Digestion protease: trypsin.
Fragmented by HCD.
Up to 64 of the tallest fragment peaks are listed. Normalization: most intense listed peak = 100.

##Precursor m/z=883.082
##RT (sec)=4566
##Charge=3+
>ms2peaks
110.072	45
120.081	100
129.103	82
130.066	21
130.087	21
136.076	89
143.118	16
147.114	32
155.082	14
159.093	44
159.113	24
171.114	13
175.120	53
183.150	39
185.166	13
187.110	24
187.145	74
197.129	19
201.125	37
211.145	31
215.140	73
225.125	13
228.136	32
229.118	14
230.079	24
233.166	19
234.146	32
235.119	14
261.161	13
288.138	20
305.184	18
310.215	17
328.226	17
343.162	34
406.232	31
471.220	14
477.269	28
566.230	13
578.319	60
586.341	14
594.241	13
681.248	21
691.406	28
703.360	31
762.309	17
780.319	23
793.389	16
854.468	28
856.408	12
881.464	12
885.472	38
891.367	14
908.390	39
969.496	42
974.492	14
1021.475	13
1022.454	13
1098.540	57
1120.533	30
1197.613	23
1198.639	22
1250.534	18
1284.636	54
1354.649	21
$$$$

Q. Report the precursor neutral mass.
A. That works out to 2646.224 Da: (m/z − 1.00728) × 3.

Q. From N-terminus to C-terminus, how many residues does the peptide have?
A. A total of 23 residues.

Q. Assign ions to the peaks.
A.
y(1)	147.114
y(2)	234.146
y(3)	305.184
y(4)	406.232
y(5)	477.269
y(6)	578.319
y(7)	691.406
y(8)	854.468
y(9)	969.496
y(10)	1098.540
y(11)	1197.613
y(12)	1284.636
b(2)	288.138
b(4)	566.230
b(5)	681.248
b(6)	780.319
b(7)	908.390
b(8)	1021.475
b(10)	1250.534
y(1)-H2O	129.103
y(1)-NH3	130.087
b(6)-H2O	762.309
b(7)-NH3	891.367
internal-SV-CO	159.113
internal-SV	187.110
internal-IT-CO	187.145
internal-IT-H2O	197.129
internal-IS	201.125
internal-IT	215.140
internal-VQ	228.136
internal-DI	229.118
internal-ND	230.079
internal-DVQ	343.162
internal-QIND	471.220
Imm-Y	136.076
Imm-W	159.093

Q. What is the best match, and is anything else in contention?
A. WTYDDVQINDISVEDYITATASK - 99%